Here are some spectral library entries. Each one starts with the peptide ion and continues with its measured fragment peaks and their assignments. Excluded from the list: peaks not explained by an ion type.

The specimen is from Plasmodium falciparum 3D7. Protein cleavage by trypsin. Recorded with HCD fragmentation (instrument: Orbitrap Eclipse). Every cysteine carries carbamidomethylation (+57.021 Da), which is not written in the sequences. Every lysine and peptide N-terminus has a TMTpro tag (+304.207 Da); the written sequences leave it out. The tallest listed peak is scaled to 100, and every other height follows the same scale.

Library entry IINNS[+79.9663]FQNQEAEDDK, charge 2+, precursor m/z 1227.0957
    peak 120.081 3 (imm F)
    peak 228.135 3 (IN internal)
    peak 229.093 3 (NN internal)
    peak 243.109 6 (QN internal)
    peak 305.215 79 (whole tag)
    peak 372.151 4 (NQE internal)
    peak 390.304 66 (a1)
    peak 418.299 100 (b1)
    peak 451.321 52 (y1)
    peak 503.388 5 (a2)
    peak 531.384 33 (b2)
    peak 566.348 26 (y2)
    peak 617.432 3 (a3)
    peak 645.427 21 (b3)
    peak 681.376 17 (y3)
    peak 731.475 4 (a4)
    peak 759.470 15 (b4)
    peak 792.408 3 (y4-H2O)
    peak 810.418 11 (y4)
    peak 828.491 17 (b5-H3PO4)
    peak 881.455 15 (y5)
    peak 975.561 6 (b6-H3PO4)
    peak 992.488 3 (y6-H2O)
    peak 1010.496 5 (y6)
    peak 1121.534 4 (y7-NH3)
    peak 1138.553 4 (y7)
    peak 1235.583 3 (y8-NH3)
    peak 1252.597 4 (y8)
    peak 1253.602 5 (y8 iso1)
Est. probability: 0.99